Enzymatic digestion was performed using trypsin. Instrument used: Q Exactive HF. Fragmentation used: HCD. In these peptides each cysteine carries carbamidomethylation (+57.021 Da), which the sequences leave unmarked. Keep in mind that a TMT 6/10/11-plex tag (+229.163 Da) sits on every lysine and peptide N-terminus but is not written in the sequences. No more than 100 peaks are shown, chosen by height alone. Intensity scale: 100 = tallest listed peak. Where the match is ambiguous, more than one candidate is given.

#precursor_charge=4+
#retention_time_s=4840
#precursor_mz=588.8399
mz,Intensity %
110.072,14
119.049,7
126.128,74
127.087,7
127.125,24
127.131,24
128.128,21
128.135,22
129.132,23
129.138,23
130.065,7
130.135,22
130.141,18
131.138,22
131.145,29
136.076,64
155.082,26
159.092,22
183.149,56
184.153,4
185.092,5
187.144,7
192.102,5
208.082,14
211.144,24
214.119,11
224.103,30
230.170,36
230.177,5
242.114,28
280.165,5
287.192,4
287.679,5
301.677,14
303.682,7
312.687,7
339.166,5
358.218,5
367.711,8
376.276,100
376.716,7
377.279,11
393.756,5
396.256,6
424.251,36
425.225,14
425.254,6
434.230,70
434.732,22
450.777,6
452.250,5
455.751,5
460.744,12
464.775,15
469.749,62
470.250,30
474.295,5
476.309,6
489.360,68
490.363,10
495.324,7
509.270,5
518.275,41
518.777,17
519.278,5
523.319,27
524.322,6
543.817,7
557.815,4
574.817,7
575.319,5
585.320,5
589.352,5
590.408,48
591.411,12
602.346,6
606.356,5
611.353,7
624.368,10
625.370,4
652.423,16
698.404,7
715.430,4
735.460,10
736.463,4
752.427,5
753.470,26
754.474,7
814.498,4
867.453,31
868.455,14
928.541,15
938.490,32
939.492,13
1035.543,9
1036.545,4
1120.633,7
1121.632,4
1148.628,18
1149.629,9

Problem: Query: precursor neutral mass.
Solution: Take the m/z, subtract 1.00728, multiply what remains by 4, and you get 2351.330 Da.

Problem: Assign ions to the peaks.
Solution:
- 376.276: y1
- 126.128: reporter ion
- 434.230: b6++
- 489.360: y2
- 136.076: immonium Y
- 469.749: b7++
- 183.149: internal PI-CO
- 518.275: b8++
- 424.251: b2
- 230.170: whole tag
- 938.490: b7
- 867.453: b6
- 224.103: internal PGS-H2O
- 470.250: b7++ 13C
- 131.145: reporter ion
- 242.114: internal PGS
- 523.319: b3
- 753.470: y4
- 155.082: internal PG
- 127.125: reporter ion
- 127.131: reporter ion
- 211.144: internal PI
- 129.132: reporter ion
- 129.138: reporter ion
- 434.732: b6++ 13C
- 128.135: reporter ion
- 130.135: reporter ion
- 131.138: reporter ion
- 128.128: reporter ion
- 1148.628: b9
- 130.141: reporter ion
- 518.777: b8++ 13C
- 110.072: immonium H
- 425.225: b6-H2O++
- 868.455: b6 13C
- 939.492: b7 13C
- 460.744: b7-H2O++
- 377.279: y1 13C
- 624.368: b4
- 490.363: y2 13C
- 735.460: y4-H2O
- 1149.629: b9 13C
- 1035.543: b8
- 367.711: b5-H2O++
- 376.716: b5++
- 574.817: b9++
- 754.474: y4 13C
- 495.324: a3
- 303.682: b4-H2O++
- 312.687: b4++
- 1120.633: a9
- 127.087: internal PG-CO
- 396.256: a2
- 425.254: b2 13C
- 524.322: b3 13C
- 452.250: internal PIPGS
- 339.166: internal PGSP
- 185.092: internal SP
- 606.356: b4-H2O
- 752.427: b5
- 509.270: b8-H2O++
- 575.319: b9++ 13C
- 519.278: b8++ 13C2
- 287.192: b1
- 184.153: internal PI-CO 13C
- 1036.545: b8 13C
- 625.370: b4 13C
- 736.463: y4-H2O 13C
- 1121.632: a9 13C

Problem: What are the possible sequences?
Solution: GHVTQDAPIPGSPLYTIK - strong
Probable second peptide in the scan: RSELVNWYLK [z=3] - b3 602.346, y3 652.423, b4 715.430, b5 814.498, b6 928.541